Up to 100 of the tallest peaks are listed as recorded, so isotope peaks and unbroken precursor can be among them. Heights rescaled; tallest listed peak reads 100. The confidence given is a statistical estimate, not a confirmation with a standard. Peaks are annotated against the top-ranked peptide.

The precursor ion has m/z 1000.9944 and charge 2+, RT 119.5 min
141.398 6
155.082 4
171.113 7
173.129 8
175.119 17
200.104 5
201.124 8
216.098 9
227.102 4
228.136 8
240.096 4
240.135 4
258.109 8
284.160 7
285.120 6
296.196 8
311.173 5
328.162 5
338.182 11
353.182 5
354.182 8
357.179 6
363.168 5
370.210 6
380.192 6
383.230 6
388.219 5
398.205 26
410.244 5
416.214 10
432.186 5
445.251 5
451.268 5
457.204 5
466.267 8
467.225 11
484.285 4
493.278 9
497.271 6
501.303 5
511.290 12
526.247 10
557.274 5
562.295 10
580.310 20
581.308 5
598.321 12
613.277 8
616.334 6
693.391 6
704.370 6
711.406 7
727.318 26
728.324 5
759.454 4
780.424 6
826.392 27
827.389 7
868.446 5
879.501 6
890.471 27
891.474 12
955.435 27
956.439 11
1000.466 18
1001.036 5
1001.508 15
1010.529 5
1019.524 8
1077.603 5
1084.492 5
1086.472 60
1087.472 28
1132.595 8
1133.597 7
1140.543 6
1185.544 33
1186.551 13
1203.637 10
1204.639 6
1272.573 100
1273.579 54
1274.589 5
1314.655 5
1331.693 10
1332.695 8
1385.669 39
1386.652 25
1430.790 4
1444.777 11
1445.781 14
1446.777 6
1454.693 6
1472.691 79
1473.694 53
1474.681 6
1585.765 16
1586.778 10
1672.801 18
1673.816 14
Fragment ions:
175.119,y1+
338.182,y2+
526.247,y4+
613.277,y5+
727.318,y6+
826.392,y7+
955.435,y8+
1086.472,y9+
1185.544,y10+
1272.573,y11+
1385.669,y12+
1472.691,y13+
1585.765,y14+
1672.801,y15+
171.113,b2+
228.136,b3+
416.214,b5+
616.334,b7+
1454.693,y13-H2O+
311.173,b4-H2O+
398.205,b5-H2O+
511.290,b6-H2O+
598.321,b7-H2O+
711.406,b8-H2O+
388.219,a5+
173.129,int. SL-CO
201.124,int. SL
216.098,int. GGT
728.324,y6+ iso1
827.389,y7+ iso1
956.439,y8+ iso1
1087.472,y9+ iso1
1186.551,y10+ iso1
1273.579,y11+ iso1
1274.589,y11+ iso2
1473.694,y13+ iso1
1586.778,y14+ iso1
1673.816,y15+ iso1
Best hit: LGGTSLSLSVMEVNSGMYR (confidence 0.99)
Mods: none; Monoisotopic mass: 1999.9707 Da; Precursor error: +1.8 ppm; Intensity explained: 63%; Bonds covered: 16 of 18; Measured neutral mass: 1999.974 Da; Order taken from the database: L1-G2, G16-M17

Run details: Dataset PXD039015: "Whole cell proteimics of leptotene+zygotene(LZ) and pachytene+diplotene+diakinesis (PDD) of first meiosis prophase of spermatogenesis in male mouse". This one is from Mus musculus. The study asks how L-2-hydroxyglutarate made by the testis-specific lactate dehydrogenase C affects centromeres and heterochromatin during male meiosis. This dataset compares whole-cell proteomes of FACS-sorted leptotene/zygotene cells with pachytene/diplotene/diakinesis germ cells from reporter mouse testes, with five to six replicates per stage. Protein digestion was performed with trypsin. MS/MS on Q Exactive Plus, fragmentation by HCD.